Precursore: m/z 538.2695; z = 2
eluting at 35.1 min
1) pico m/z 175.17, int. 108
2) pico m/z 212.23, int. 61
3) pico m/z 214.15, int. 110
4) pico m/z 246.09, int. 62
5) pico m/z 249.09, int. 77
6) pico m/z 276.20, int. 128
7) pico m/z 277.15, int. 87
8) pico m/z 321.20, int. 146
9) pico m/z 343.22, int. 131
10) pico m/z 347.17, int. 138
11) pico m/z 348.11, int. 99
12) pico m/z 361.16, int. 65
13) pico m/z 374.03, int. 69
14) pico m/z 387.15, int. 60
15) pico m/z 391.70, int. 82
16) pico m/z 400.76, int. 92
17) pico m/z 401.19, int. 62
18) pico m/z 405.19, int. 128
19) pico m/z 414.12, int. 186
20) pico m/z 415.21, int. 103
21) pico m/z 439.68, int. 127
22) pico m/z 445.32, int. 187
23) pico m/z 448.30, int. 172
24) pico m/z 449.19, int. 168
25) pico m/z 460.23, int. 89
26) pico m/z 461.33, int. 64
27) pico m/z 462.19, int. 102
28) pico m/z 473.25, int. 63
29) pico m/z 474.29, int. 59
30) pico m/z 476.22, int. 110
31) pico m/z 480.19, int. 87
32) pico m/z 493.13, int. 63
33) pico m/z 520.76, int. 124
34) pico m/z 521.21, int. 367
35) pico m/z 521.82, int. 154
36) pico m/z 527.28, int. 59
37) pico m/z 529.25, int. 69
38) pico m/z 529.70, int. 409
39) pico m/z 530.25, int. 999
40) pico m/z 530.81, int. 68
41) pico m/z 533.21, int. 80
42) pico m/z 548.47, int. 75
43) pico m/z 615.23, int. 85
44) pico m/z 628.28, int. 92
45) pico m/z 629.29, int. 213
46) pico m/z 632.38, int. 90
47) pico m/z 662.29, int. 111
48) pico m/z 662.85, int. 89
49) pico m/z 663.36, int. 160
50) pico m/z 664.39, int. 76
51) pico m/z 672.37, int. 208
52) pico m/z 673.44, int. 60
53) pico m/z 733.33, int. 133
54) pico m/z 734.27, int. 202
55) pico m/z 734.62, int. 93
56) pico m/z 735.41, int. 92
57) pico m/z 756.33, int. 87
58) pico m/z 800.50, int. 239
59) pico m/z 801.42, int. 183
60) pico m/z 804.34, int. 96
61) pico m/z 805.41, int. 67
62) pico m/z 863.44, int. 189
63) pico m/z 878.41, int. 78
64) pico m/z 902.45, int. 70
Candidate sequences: {"GGVEADVTATR": "very strong, 99%"}
PTMs: none | Chemical formula: C43H74N14O18 | Monoisotopic mass: 1074.5306 Da | Precursor error: -5.7 ppm | Backbone bonds with an ion: 7 of 10 | Neutral mass: 1074.524 Da
Fragment annotation:
175.17: y1
214.15: b3
276.20: y2
343.22: b4
347.17: y3
414.12: b5
448.30: y4
529.70: precursor-H2O++
628.28: b7
662.29: y6
733.33: y7
800.50: b9

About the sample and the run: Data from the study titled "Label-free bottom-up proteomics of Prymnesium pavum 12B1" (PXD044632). The sample analysed here came from Prymnesium parvum. The sample: strain: 12B1; material: lyophilized cell pellet; extract: tryptic peptides (urea/SDS lysate). Digestion enzyme: trypsin. The spectra come from Orbitrap Fusion, and fragmentation was by CID. The fragment scans are low resolution (about ±0.5 m/z).